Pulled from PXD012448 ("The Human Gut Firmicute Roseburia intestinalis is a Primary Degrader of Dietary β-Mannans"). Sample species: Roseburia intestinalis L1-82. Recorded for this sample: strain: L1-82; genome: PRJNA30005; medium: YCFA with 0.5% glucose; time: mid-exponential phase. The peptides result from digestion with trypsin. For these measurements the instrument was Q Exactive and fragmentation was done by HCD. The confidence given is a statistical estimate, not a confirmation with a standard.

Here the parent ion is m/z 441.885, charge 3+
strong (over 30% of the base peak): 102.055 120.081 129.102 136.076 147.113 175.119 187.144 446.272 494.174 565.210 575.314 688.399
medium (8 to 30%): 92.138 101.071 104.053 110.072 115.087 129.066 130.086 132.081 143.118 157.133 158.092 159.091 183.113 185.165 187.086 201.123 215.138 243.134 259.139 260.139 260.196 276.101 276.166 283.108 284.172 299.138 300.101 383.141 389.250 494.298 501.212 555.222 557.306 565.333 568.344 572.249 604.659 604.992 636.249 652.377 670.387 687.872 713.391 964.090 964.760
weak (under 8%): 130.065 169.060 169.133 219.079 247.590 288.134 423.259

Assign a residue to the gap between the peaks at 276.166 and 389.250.
The match is leucine or isoleucine (L/I): gap 113.084, residue mass 113.084.

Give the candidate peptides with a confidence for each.
1. AM(+15.99)M(+15.99)QAAIEGLTR: 0.99

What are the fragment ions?
immonium Q 101.071, immonium E 102.055, immonium M 104.053, y1-NH3 158.092, y1 175.119, b2 219.079, y2-NH3 259.139, y2 276.166, y3 389.250, y4 446.272, b4 494.174, b5-CH4SO 501.212, y5-H2O 557.306, b5 565.210, b6-CH4SO 572.249, y5 575.314, b6 636.249, y6-H2O 670.387, y6 688.399

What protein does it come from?
Orotidine 5'-phosphate decarboxylase (pyrF, C7GD17), residues 93 to 104.

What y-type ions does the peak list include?
y1, y2, y3, y4, y5 and y6.